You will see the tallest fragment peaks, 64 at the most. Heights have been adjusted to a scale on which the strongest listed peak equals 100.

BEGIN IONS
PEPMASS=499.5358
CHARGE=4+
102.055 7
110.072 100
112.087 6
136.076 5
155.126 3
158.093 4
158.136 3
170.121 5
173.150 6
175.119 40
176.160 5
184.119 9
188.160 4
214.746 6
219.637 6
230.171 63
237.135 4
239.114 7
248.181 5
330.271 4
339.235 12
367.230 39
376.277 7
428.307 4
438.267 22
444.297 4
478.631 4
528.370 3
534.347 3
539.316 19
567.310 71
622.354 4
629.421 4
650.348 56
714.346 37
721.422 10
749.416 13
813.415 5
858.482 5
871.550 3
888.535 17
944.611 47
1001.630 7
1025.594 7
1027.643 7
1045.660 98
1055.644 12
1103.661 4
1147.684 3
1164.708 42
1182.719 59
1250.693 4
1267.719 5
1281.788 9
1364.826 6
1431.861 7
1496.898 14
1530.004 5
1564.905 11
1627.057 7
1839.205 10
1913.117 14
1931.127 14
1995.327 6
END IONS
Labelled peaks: 102.055 (E immonium), 110.072 (H immonium), 112.087 (R-NH3 immonium), 158.093 (y1-NH3+), 175.119 (y1+), 184.119 (b1++), 219.637 (b2++), 230.171 (whole tag), 237.135 (internal-VH), 239.114 (internal-HT), 339.235 (a1+), 367.230 (b1+), 438.267 (b2+), 444.297 (y5++), 528.370 (internal-GLK(+229.16)), 539.316 (a3+), 567.310 (b3+), 629.421 (internal-TGLK(+229.16)), 650.348 (b4-CH4SO+), 714.346 (b4+), 749.416 (b5-CH4SO+), 813.415 (b5+), 944.611 (y6+), 1027.643 (y7-H2O+), 1045.660 (y7+), 1164.708 (y8-H2O+), 1182.719 (y8+), 1281.788 (y9+), 1364.826 (y10-CH4SO+), 1564.905 (y12-CH4SO+)
Interpretation: (+229.16)-HAEM(+15.99)VHTGLK(+229.16)LER
Assignment confidence: 99%
Modifications: a TMT 6/10/11-plex tag on the N-terminus, oxidation on M4 and a TMT 6/10/11-plex tag on K10
Monoisotopic mass: 1994.1137 Da
Precursor mass error: +0.2 ppm
Intensity explained: 78%
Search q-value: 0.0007
Species: Homo sapiens
Order taken from the database: L9-E12

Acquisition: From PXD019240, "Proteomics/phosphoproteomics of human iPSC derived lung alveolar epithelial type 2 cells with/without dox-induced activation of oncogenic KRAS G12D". The analysed material came from Homo sapiens. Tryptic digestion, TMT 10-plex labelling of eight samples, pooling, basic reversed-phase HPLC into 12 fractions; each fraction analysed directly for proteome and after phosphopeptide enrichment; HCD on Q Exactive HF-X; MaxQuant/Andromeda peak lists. Sample details: strain: iPSC line with NKX2-1 GFP and SFTPC tdTomato reporters; material: iPSC-derived alveolar epithelial type 2 cells; genotype: doxycycline-inducible KRAS G12D in AAVS1; extract: whole proteome; tmt mix: doxycycline vs vehicle. The sample was digested using trypsin. The instrument in this experiment was Q Exactive HF-X. The software merged each recognised isotope cluster into one peak at charge 1.